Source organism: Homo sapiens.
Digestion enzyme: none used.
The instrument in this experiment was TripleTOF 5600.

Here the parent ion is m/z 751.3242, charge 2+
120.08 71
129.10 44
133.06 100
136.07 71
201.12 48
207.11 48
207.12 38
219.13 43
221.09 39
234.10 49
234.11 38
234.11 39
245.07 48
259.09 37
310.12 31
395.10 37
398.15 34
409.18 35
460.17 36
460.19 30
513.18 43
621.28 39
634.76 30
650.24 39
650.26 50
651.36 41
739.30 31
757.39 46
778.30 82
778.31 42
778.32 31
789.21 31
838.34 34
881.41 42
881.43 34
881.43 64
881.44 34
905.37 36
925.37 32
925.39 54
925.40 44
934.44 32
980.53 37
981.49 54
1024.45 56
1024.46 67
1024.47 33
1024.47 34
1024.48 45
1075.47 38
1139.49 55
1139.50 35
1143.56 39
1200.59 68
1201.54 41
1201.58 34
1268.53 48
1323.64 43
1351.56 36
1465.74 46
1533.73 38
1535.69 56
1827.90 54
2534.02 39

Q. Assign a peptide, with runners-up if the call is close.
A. SFDYHQFVDETN (secure, 99%)

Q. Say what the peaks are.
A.
133.06 → y1
136.07 → immonium Y
120.08 → immonium F
1024.45 → b8
1139.49 → b9
925.39 → b7
650.26 → b5
1268.53 → b10
207.11 → a2
513.18 → b4
234.11 → y2
460.17 → y4-H2O
1351.56 → b11-H2O
778.32 → b6
634.76 → b10^2

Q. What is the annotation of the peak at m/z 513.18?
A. That's b4 at m/z 513.18, in other words the first 4 residues (SFDY), charge 1+.

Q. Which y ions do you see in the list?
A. y1 and y2.

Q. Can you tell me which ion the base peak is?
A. m/z 133.06 is y1: the last residue (N), charge 1+.

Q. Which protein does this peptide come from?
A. Apolipoprotein B-100 (APOB, P04114), residues 2429 to 2440.